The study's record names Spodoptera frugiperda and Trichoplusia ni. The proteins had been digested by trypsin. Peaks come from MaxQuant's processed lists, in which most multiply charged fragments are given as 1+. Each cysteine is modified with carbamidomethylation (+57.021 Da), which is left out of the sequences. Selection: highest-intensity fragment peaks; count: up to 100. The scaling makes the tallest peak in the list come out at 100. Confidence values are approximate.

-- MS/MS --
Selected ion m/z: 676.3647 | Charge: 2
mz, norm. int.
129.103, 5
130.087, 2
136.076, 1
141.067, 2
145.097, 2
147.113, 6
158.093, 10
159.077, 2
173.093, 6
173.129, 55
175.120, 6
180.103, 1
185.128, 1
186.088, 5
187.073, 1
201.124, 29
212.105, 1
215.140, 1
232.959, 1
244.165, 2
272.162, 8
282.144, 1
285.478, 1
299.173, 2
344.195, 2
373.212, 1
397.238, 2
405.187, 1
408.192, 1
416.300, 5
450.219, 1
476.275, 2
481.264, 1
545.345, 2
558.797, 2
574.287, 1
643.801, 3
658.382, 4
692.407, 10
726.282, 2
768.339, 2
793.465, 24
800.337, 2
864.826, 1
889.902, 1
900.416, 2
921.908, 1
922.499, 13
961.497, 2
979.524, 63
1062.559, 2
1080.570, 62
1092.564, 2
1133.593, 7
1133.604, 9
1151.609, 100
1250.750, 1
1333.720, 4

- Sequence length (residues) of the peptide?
  Its length is 12 residues.

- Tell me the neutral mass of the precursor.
  Using (m/z − 1.00728) × 2, the mass is 1350.715 Da.

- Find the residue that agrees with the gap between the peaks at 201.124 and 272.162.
  They sit 71.038 apart, and that matches alanine (A) (residue mass 71.037).

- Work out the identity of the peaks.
  175.120  y1 +R
416.300  y3 +LK
545.345  y4 +E
692.407  y5 +F
793.465  y6 +T
397.238  y6 2+
922.499  y7 +E
979.524  y8 +G
1080.570  y9 +T
1151.609  y10 +A
201.124  b2 +SI
272.162  b3 +A
373.212  b4 +T
158.093  y1-NH3
961.497  y8-H2O
481.264  y8-H2O 2+
1062.559  y9-H2O
1133.593  y10-H2O
173.129  a2
244.165  a3
141.067  TG-H2O internal
145.097  AT-CO internal
159.077  TG internal
173.093  AT internal
185.128  IA internal
187.073  GE internal

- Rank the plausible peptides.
  SIATGETFELKR
Confidence: 0.99

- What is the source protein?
  Prostamide/prostaglandin F synthase (LOC113507591, A0A7E5X1E3, Trichoplusia ni), residues 57 to 68.